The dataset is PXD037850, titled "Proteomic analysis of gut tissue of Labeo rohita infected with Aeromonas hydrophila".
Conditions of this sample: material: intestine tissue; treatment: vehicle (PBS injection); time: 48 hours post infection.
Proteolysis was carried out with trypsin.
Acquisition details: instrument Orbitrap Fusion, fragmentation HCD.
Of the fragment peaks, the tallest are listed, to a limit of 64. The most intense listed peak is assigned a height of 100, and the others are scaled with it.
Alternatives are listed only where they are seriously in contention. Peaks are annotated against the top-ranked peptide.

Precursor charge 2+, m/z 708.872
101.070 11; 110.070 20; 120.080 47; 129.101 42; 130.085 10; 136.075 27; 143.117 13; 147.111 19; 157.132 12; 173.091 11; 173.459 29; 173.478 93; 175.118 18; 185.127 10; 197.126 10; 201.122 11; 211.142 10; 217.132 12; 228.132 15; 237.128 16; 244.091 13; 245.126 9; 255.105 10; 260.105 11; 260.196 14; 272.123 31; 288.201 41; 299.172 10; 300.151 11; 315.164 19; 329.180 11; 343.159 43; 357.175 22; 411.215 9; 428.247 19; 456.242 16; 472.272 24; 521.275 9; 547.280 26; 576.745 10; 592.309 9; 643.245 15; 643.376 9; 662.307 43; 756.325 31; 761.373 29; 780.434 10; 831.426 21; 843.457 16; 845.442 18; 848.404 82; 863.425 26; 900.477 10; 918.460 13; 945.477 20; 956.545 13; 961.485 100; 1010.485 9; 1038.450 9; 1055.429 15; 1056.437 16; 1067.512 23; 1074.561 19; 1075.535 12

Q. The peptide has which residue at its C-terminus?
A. Arginine [R].

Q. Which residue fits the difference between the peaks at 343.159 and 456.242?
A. The spacing comes out at 113.083. That corresponds to leucine or isoleucine (L/I), residue mass 113.084.

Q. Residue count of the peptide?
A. Peptide length = 14 residues.

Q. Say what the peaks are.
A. 961.485 y9; 848.404 y8; 662.307 y6; 343.159 b4; 129.101 a2; 288.201 y2; 272.123 b3; 761.373 y7; 547.280 y5; 357.175 internal GDAI; 428.247 a5; 315.164 a4; 175.118 y1; 456.242 b5; 244.091 internal GDA; 300.151 internal DAI

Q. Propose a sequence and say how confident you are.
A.
  VGDAILSVN[+0.9840]GSDLR (confidence 99%)